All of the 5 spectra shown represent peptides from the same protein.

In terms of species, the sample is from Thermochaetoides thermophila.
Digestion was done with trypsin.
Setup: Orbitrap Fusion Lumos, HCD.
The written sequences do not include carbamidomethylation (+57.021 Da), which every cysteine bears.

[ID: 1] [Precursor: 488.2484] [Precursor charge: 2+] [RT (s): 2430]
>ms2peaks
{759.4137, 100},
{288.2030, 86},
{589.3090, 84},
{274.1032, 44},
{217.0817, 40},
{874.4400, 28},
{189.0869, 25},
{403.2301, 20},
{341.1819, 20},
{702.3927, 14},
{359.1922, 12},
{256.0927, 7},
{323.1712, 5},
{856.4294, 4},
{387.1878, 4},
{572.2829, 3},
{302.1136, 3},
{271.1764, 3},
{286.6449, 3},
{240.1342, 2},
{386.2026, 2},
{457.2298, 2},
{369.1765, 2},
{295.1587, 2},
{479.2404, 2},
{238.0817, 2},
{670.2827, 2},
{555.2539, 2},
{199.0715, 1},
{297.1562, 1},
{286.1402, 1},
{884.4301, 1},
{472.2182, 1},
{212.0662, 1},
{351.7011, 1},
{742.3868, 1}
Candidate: TDGLWDLR
P(correct): 99%
Labelled peaks: {"y6": 759.41, "y2": 288.20, "y4": 589.31, "b3": 274.10, "b2": 217.08, "y7": 874.44, "a2": 189.09, "y3": 403.23, "y5": 702.39, "a4": 359.19, "b3-H2O": 256.09, "y7-H2O": 856.43, "b4": 387.19, "y4-NH3": 572.28, "WD internal": 302.11, "y2-NH3": 271.18, "y4-NH3++": 286.64, "y3-NH3": 386.20, "b4-H2O": 369.18, "y4++": 295.16, "prec-H2O++": 479.24, "b6-H2O": 670.28, "b5-H2O": 555.25, "b2-H2O": 199.07, "DGL internal": 286.14, "DGLW internal": 472.22, "y5++": 351.70, "y6-NH3": 742.39}

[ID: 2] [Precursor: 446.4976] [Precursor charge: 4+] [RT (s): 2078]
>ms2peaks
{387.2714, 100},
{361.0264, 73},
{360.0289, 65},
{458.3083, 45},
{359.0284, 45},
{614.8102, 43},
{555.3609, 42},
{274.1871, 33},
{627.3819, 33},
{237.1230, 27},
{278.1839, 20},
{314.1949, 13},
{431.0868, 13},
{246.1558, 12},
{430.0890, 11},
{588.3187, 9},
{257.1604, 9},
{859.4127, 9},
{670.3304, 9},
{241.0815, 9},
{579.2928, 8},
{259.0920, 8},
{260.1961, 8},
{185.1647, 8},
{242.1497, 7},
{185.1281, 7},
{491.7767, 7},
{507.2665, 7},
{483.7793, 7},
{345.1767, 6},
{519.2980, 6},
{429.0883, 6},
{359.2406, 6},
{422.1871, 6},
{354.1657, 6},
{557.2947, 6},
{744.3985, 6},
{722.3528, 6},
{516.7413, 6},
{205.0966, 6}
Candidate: AGLQHYKIAMDPALVR
P(correct): 99%
Labelled peaks: {"y3": 387.27, "y4": 458.31, "b11++": 614.81, "y5": 555.36, "y2": 274.19, "y5++": 278.18, "y2-NH3": 257.16, "b6": 670.33, "b3": 242.15, "IA internal": 185.13, "b9++": 491.78, "b5": 507.27, "b10++": 557.29}

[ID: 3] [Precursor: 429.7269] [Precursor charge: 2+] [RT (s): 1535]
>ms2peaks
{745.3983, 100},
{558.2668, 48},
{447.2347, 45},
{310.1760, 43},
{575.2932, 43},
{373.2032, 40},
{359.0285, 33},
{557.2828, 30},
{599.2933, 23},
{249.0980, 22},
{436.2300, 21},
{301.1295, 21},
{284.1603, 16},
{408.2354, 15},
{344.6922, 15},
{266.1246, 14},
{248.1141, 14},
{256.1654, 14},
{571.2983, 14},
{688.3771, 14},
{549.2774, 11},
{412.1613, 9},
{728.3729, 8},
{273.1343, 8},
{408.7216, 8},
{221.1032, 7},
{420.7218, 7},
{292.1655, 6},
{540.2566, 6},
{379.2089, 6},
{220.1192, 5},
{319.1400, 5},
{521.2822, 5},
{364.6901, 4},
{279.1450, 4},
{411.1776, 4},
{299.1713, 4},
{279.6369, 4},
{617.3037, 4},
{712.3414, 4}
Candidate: (ac)-AGLQHYK
P(correct): 99%
Labelled peaks: {"y6": 745.40, "y4-NH3": 558.27, "y3": 447.23, "y2": 310.18, "y4": 575.29, "y6++": 373.20, "y4-H2O": 557.28, "GLQH internal": 436.23, "HY internal": 301.13, "b3": 284.16, "y5++": 344.69, "QH internal": 266.12, "a3": 256.17, "y5": 688.38, "b5": 549.28, "y6-NH3": 728.37, "HY-CO internal": 273.13, "prec-H2O++": 420.72, "y2-H2O": 292.17, "LQH internal": 379.21, "a5": 521.28, "y6-NH3++": 364.69, "GLQ internal": 299.17, "y4-NH3++": 279.64, "b6": 712.34}

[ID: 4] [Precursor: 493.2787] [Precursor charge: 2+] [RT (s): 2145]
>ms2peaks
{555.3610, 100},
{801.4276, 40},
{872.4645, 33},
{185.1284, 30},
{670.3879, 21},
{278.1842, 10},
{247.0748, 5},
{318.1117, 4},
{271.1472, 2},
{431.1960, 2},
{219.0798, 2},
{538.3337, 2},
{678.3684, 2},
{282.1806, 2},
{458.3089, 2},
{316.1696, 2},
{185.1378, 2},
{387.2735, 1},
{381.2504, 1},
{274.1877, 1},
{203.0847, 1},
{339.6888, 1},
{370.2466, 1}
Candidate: IAMDPALVR
P(correct): 99%
Labelled peaks: {"y5": 555.36, "y7": 801.43, "y8": 872.46, "b2": 185.13, "y6": 670.39, "y5++": 278.18, "MD internal": 247.07, "AMD internal": 318.11, "b4": 431.20, "MD-CO internal": 219.08, "y5-NH3": 538.33, "PAL internal": 282.18, "y4": 458.31, "b3": 316.17, "y3": 387.27, "PALV internal": 381.25, "y2": 274.19, "AM internal": 203.08, "y3-NH3": 370.25}

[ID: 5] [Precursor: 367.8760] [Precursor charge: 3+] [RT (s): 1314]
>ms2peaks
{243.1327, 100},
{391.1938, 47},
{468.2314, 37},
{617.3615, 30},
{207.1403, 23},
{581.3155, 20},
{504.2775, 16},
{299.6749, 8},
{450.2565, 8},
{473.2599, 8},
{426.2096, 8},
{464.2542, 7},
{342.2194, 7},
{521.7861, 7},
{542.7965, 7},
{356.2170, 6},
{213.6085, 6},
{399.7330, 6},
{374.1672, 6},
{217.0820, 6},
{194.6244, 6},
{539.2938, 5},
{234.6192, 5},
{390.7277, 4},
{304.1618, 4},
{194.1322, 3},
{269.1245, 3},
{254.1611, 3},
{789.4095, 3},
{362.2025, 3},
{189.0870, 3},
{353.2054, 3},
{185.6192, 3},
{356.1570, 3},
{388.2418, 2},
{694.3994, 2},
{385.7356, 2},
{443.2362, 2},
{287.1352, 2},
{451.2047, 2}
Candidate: RRGDLISER
P(correct): 99%
Labelled peaks: {"b4++": 243.13, "y3": 391.19, "b4-NH3": 468.23, "y5": 617.36, "b5-NH3": 581.32, "y4": 504.28, "b5++": 299.67, "y8++": 473.26, "b8++": 464.25, "b6++": 356.22, "b7++": 399.73, "y3-NH3": 374.17, "SE internal": 217.08, "b4-NH3++": 234.62, "b7-H2O++": 390.73, "y2": 304.16, "y7": 789.41, "prec-NH3+++": 362.20, "SE-CO internal": 189.09, "b3-NH3": 353.21, "b3++": 185.62, "b6-NH3": 694.40, "y2-NH3": 287.14}

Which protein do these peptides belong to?
NADH-ubiquinone oxidoreductase B15 subunit (CTHT_0024350, G0S5C8, Chaetomium thermophilum).

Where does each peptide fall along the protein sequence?
AGLQHYK (2-8), AGLQHYKIAMDPALVR (2-17), IAMDPALVR (9-17), TDGLWDLR (57-64), RRGDLISER (67-75).

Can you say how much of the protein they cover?
33 of 75 residues (44%).